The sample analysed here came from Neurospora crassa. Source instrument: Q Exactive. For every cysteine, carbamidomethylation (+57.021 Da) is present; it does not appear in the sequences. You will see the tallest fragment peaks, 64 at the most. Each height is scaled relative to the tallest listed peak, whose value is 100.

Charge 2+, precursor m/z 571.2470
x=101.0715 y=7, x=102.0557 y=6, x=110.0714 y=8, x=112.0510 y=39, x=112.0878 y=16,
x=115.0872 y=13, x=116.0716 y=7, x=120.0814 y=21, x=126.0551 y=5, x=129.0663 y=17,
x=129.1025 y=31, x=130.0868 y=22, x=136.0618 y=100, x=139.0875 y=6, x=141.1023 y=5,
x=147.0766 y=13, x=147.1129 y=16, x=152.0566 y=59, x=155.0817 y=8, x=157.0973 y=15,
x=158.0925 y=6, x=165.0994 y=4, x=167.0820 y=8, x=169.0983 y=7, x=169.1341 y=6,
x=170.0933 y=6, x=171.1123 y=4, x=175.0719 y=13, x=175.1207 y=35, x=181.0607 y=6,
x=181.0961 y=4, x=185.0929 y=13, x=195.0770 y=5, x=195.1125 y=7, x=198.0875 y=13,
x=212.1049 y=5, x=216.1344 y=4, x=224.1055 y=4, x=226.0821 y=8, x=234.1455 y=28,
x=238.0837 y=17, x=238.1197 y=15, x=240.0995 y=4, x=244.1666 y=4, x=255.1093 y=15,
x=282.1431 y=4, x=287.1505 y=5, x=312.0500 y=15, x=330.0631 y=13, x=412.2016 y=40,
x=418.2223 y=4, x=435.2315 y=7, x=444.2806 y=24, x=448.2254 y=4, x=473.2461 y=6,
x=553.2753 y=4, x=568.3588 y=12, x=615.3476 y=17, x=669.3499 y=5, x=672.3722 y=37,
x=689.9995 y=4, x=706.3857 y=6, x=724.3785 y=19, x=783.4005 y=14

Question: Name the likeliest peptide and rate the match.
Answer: SSS[Phospho]QGGNPLSK 90% / SS[Phospho]SQGGNPLSK 5%
The peaks do not settle the modification site.

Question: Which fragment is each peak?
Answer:
147.1129,y1
234.1455,y2
444.2806,y4
615.3476,y6
672.3722,y7
175.0719,b2
129.1025,y1-H2O
130.0868,y1-NH3
216.1344,y2-H2O
783.4005,y8-NH3
435.2315,y9-H3PO4²⁺
147.0766,a2
101.0715,immonium Q

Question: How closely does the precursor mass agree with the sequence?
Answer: With a calculated m/z of 571.2479, the error comes to -1.6 ppm.